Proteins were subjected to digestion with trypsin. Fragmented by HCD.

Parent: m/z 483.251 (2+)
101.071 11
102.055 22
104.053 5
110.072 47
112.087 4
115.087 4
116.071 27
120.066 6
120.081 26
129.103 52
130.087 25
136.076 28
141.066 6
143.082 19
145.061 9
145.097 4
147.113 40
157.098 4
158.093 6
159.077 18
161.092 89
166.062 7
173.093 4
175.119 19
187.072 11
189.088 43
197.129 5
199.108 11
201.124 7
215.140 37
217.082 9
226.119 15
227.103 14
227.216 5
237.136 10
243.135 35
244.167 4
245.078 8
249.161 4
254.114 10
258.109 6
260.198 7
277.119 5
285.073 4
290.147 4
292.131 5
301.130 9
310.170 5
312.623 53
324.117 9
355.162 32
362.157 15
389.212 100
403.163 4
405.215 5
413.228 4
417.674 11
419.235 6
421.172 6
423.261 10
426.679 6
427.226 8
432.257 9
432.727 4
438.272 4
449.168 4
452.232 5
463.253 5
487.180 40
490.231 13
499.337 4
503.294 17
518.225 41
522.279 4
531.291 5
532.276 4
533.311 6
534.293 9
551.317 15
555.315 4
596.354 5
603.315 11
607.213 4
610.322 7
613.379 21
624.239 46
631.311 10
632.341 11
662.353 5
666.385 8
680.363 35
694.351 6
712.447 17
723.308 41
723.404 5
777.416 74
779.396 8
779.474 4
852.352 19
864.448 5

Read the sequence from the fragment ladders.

Precursor: m/z 483.251; charge: 2+; neutral mass: 964.487 Da.

y series read C-terminus first; origin at water plus a proton (19.018):
y1 147.113: +128.095 = K
y2 260.198: +113.085 = L/I
y3 423.261: +163.063 = Y
y4 551.317: +128.056 = Q
y5 680.363: +129.046 = E
y6 777.416: +97.053 = P
y7 864.448: +87.032 = S
Step from the final y ion to the whole peptide (MH+): 101.05 = T

The peptide TSPEQYIK is the match, with a theoretical mass of 964.487 Da. Caveat: nothing in these steps tells L from I.

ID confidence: very high, 99%
Ions assigned:
y1: 147.113
y2: 260.198
y3: 423.261
y4: 551.317
y5: 680.363
y6: 777.416
y6^2: 389.212
y7: 864.448
y7^2: 432.727
b2: 189.088
y1-18: 129.103
y1-17: 130.087
y4-18: 533.311
y4-17: 534.293
y5-18: 662.353
a2: 161.092
int. PEQ: 355.162
int. EQY-18: 403.163
int. QYI: 405.215
int. EQY: 421.172
int. PEQY: 518.225
int. PEQYI: 631.311
immonium Q: 101.071
immonium E: 102.055
immonium Y: 136.076